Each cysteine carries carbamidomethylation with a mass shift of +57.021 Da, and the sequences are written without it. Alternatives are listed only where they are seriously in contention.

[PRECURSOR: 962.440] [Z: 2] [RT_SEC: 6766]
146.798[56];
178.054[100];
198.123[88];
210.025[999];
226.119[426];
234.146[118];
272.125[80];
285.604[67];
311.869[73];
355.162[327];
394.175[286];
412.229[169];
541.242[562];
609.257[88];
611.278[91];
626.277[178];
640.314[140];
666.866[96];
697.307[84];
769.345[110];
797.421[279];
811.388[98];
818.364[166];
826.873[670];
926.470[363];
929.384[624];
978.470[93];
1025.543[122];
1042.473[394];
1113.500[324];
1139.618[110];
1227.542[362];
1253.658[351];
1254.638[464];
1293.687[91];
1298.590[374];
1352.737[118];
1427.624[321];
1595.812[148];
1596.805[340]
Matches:
1. VGDPQEANAICEVFCSK (90%)
Modified residues: only the fixed ones
Theoretical neutral mass: 1922.8502 Da
Share of listed intensity explained: 59%
Bonds covered: 12 of 16
From protein: Fatty acid synthase (fasn-1, P91871)
Neutral mass: 1922.865 Da
Order not fixed by the main ion series: V1-D3, P4-Q5, S16-K17
Interpreted peaks: {"int PQ-CO": 198.123, "int PQ": 226.119, "y(2)": 234.146, "b(3)": 272.125, "int PQE": 355.162, "y(3)": 394.175, "y(4)": 541.242, "b(6)-NH3": 609.257, "int PQEANA": 611.278, "b(6)": 626.277, "y(5)": 640.314, "b(7)": 697.307, "y(6)": 769.345, "y(14)-NH3²⁺": 818.364, "y(14)²⁺": 826.873, "y(7)": 929.384, "b(10)-NH3": 978.470, "y(8)": 1042.473, "y(9)": 1113.500, "y(10)": 1227.542, "y(11)": 1298.590, "y(12)": 1427.624}

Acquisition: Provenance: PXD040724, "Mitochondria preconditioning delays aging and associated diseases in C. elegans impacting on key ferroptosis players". Sample organism: Caenorhabditis elegans. Sample details: material: whole worms; extract: tryptic digest of worm lysate. The enzyme used for digestion was trypsin. Spectra were acquired on Q Exactive.